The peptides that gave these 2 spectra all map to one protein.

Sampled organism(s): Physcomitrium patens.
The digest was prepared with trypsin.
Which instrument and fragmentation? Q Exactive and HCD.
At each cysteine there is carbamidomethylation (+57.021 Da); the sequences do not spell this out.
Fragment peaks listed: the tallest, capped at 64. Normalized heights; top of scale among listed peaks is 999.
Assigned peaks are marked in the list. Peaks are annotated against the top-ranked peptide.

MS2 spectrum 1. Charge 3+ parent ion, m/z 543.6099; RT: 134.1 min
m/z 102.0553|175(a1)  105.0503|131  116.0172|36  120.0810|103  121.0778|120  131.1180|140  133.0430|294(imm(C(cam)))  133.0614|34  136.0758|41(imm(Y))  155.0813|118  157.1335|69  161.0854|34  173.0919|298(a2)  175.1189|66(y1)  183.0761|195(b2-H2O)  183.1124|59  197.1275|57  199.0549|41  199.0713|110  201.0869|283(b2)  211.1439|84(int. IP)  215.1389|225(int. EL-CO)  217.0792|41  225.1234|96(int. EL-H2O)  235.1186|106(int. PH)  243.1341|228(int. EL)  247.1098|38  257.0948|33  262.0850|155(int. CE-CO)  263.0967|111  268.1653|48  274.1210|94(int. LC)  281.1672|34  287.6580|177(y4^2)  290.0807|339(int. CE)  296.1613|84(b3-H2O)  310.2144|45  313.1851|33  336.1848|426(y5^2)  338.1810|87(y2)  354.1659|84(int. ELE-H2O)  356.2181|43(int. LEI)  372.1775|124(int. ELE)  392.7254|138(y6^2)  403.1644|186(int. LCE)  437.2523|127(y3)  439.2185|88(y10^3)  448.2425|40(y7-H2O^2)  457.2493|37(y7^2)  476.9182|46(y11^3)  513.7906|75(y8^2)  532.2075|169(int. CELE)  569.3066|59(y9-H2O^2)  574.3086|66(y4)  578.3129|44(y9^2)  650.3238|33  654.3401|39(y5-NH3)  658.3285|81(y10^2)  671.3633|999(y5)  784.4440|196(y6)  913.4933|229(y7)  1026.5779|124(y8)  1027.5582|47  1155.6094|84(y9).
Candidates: {"EALCELEIPHVYR": "very strong, 99%"}

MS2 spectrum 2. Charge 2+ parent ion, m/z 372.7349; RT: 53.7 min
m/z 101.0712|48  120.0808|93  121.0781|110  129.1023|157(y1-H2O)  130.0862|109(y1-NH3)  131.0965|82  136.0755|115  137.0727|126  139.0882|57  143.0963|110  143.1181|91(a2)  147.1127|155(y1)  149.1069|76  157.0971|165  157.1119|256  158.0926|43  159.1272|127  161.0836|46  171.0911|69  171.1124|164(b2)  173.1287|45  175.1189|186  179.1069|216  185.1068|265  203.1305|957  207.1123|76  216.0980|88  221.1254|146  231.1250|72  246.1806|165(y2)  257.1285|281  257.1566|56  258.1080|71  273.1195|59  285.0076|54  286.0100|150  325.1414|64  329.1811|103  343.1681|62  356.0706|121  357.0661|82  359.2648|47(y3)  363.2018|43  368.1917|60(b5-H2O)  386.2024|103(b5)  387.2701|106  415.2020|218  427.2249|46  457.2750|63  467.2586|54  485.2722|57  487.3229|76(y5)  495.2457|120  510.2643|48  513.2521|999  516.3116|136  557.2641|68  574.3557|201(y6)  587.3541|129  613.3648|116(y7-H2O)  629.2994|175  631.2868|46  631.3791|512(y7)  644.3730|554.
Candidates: {"LGSGALVK": "very strong, 99%"}

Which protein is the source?
GST N-terminal domain-containing protein (LOC112280458, A0A2K1KUA5).

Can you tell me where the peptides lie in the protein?
LGSGALVK (101-108), EALCELEIPHVYR (283-295).

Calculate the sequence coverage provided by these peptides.
Covered: 21 of 347 residues = 6%.